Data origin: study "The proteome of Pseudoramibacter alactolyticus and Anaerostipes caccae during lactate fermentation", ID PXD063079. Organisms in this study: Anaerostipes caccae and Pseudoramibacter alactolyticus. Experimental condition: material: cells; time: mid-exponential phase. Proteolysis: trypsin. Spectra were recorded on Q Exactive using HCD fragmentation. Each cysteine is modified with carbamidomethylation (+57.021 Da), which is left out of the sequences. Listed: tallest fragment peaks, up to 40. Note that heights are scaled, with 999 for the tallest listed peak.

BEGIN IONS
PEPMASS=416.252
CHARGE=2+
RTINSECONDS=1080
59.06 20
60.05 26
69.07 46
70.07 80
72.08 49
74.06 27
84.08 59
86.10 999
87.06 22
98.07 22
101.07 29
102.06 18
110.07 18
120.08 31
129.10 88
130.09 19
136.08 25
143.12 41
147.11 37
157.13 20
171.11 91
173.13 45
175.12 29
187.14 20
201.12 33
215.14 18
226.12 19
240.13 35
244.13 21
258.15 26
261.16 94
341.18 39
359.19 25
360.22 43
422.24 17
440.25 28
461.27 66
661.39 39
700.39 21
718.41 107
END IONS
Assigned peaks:
imm S: 60.05
imm V: 72.08
imm T: 74.06
imm K-NH3: 84.08
imm L/I: 86.10
imm N: 87.06
y1-H2O: 129.10
y1-NH3: 130.09
a2: 143.12
y1: 147.11
b2: 171.11
SI-CO internal: 173.13
IT-CO internal: 187.14
SI internal: 201.12
IT internal: 215.14
b3-H2O: 240.13
y2-NH3: 244.13
b3: 258.15
y2: 261.16
GSIT internal: 359.19
y3: 360.22
y4: 461.27
y6: 661.39
y7-H2O: 700.39
y7: 718.41
Interpretation: IGSITVNK, almost certain
Elemental formula: C36H66N10O12; Share of listed intensity explained: 82%; Bond coverage: 7 of 7; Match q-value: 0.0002; Protein match: Repeat protein (ANACAC_01693, B0MDQ0); Residues: 153-160; Residues the ladder does not order: none